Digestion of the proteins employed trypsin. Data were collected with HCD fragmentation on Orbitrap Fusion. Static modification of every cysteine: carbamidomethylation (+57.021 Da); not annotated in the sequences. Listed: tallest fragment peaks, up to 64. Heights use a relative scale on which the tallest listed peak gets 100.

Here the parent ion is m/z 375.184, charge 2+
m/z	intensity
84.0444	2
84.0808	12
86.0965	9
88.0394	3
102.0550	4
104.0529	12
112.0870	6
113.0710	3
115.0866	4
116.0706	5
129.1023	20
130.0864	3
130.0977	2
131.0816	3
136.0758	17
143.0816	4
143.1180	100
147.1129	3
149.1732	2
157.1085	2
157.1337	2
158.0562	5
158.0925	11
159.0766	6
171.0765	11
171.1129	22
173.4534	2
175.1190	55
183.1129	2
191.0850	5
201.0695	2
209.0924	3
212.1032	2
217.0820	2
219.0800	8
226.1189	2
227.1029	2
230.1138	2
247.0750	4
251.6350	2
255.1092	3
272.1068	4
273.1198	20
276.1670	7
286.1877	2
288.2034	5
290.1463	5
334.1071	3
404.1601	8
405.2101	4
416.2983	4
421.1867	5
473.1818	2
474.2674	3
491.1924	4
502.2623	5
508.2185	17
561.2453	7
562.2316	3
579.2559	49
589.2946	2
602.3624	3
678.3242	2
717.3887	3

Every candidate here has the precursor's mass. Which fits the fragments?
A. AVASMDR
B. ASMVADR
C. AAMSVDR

Best fit: A
b and y ions matched: 7 for A, 4 for B and 4 for C.

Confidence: 99%
Annotation:
imm(D): 88.04
imm(M): 104.05
imm(R-NH3): 112.09
internal-AS-CO: 131.08
a2+: 143.12
y1-H2O+: 157.11
y1-NH3+: 158.09
internal-AS: 159.08
b2+: 171.11
y1+: 175.12
internal-SM-CO: 191.09
internal-SM-H2O: 201.07
internal-SM: 219.08
internal-MD: 247.08
y2-NH3+: 273.12
y2+: 290.15
internal-SMD: 334.11
y3-NH3+: 404.16
y3+: 421.19
y4-NH3+: 491.19
y4+: 508.22
y5-H2O+: 561.25
y5-NH3+: 562.23
y5+: 579.26
y6+: 678.32